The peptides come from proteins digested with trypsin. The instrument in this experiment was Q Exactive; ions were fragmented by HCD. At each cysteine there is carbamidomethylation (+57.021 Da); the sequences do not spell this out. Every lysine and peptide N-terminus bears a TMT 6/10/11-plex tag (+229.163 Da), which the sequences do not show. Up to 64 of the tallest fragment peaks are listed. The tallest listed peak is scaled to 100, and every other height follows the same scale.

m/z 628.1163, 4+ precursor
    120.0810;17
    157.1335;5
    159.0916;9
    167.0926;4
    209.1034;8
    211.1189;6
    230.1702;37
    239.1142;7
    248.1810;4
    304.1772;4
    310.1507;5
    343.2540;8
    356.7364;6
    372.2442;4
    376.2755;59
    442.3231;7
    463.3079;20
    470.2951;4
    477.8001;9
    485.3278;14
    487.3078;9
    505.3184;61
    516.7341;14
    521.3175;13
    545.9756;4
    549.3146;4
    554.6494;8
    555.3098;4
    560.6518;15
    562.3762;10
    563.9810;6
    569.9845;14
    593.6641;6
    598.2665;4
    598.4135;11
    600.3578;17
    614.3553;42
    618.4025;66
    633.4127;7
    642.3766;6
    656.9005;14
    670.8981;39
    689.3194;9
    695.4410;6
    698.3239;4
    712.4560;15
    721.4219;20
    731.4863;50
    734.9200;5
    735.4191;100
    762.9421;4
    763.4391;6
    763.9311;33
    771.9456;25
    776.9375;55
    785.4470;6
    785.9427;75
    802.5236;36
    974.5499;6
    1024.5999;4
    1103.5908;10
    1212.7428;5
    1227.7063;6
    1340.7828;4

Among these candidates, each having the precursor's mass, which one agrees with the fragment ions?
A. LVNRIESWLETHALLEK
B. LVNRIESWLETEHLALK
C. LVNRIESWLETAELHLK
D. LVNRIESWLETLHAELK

(A)

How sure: 0.99
Fragment annotation:
immonium W: 159.0916
HA internal: 209.1034
TH-CO internal: 211.1189
tag ion: 230.1702
TH internal: 239.1142
THA internal: 310.1507
b1: 343.2540
b4++: 356.7364
y1: 376.2755
b2: 442.3231
y6++: 470.2951
b6++: 477.8001
y2-H2O: 487.3078
y2: 505.3184
b7++: 521.3175
b12+++: 569.9845
b13+++: 593.6641
b8++: 614.3553
y3: 618.4025
b9++: 670.8981
b4-NH3: 695.4410
y4: 731.4863
y10++: 734.9200
b10++: 735.4191
b11-H2O++: 776.9375
b11++: 785.9427
y5: 802.5236
b7-NH3: 1024.5999
b8: 1227.7063
b9: 1340.7828